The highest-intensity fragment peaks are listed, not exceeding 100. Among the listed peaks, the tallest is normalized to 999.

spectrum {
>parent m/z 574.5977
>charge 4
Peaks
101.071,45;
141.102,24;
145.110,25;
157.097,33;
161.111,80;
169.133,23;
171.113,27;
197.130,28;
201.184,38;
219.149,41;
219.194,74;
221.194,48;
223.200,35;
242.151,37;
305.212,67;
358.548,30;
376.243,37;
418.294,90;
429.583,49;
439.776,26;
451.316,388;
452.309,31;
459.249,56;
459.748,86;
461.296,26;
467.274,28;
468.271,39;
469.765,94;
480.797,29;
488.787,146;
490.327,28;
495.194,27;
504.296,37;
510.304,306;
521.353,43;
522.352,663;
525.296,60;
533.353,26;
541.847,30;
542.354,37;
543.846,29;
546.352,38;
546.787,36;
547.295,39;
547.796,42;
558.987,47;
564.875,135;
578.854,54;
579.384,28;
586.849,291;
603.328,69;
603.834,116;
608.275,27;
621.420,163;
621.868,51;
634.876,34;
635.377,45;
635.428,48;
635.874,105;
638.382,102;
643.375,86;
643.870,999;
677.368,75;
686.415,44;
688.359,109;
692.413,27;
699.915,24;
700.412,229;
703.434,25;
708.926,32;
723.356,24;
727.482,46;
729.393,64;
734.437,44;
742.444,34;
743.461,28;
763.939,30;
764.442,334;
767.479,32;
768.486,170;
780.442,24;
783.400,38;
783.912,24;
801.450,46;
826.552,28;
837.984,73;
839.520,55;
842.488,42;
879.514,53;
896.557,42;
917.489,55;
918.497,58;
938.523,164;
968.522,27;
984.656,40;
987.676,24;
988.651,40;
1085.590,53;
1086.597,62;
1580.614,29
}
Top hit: [+304.2054]-RLDITGP[+15.9949]VNIQFVAK[+304.2054]
Probability: 0.40
Observed mass: 2294.362 Da
Peak labels:
101.071	imm Q
171.113	internal VA
242.151	internal IQ
305.212	tag ion
376.243	y4-NH3++
451.316	y1
480.797	b6++
522.352	y2
586.849	b8++
621.420	y3
634.876	b9-H2O++
635.377	b9-H2O++ M+1
643.870	b9++
700.412	b10++
764.442	b11++
768.486	y4
837.984	b12++
879.514	y5-NH3
896.557	y5

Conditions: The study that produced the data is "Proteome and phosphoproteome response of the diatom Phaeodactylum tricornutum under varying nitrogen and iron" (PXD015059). Species: Phaeodactylum tricornutum. Trypsin digestion, iTRAQ 8-plex labelling, fractionation, IMAC phosphopeptide enrichment for phospho runs, LC-MS/MS on LTQ Orbitrap Velos or Velos Pro. Proteolysis: trypsin. Mass spectrometer: LTQ Orbitrap Velos.